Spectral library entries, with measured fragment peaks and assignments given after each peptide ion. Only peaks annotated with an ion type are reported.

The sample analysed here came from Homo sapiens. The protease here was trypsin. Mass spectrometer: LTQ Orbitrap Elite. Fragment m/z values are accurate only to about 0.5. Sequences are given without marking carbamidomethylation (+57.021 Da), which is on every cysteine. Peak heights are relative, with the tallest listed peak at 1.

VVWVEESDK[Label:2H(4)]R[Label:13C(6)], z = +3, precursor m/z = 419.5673
171.12		0.09 [a2]
199.10		0.08 [b2]
313.22		0.03 [y2]
387.20		0.10 [y6++]
410.33		0.30 [y3-H2O]
497.31		0.06 [y4-H2O]
529.76		1.00 [y8++]
579.27		0.05 [y9++]
Estimated confidence: firm

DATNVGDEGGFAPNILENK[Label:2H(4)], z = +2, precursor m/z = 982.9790
376.21		0.05 [y3-H2O]
384.14		0.04 [b4-H2O]
394.26		0.05 [y3]
484.25		0.06 [b5-NH3]
501.22		0.12 [b5]
507.49		0.16 [y4]
508.31		0.05 [y4 isotope]
620.55		0.04 [y5]
656.40		0.03 [b7-NH3]
734.56		0.03 [y6]
830.53		0.15 [y16-H2O++]
831.52		1.00 [y7]
832.53		0.47 [y7 isotope]
889.93		0.14 [y17++]
899.32		0.09 [b10-NH3]
902.56		0.60 [y8]
903.57		0.28 [y8 isotope]
916.56		0.09 [y18-H2O++ or b10]
1045.39		0.15 [b11-H2O]
1049.66		0.16 [y9]
1063.47		0.23 [b11]
1064.51		0.15 [b11 isotope]
1116.49		0.20 [b12-H2O]
1117.46		0.27 [b12-NH3]
1134.48		0.31 [b12]
1135.50		0.19 [b12 isotope]
1163.59		0.32 [y11]
1164.73		0.22 [y11 isotope]
1292.69		0.11 [y12]
1458.76		0.10 [b15]
1459.64		0.10 [b15 isotope]
1464.73		0.42 [y14]
1465.73		0.26 [y14 isotope]
1700.87		0.05 [b17]
1701.77		0.02 [b17 isotope]
1814.83		0.04 [b18]
Estimated confidence: firm